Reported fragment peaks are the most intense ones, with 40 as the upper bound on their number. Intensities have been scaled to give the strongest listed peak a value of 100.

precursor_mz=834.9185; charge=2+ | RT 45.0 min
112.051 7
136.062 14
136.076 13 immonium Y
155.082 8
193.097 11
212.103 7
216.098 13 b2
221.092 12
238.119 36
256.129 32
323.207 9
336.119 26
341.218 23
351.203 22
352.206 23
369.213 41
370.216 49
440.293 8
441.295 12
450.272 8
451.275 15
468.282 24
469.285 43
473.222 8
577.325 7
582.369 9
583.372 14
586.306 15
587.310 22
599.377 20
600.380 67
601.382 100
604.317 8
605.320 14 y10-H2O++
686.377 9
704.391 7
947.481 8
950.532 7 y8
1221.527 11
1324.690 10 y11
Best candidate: SQEPNYAYLETVVR (tentative, 60%)
Observed mass: 1667.822 Da

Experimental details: The sample under study is from Saccharomyces cerevisiae. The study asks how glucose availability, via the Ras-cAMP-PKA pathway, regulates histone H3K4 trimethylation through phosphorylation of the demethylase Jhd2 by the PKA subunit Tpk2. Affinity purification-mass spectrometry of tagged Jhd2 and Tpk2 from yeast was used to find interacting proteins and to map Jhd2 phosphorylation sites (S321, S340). Recorded for this sample: material: affinity-purified protein complexes from cell lysate; medium: YPD rich medium; time: grown to OD600 1.0; extract: anti-FLAG or IgG bead affinity purification, on-bead trypsin digest. The digest was prepared with trypsin. For these measurements the instrument was Q Exactive HF and fragmentation was done by HCD.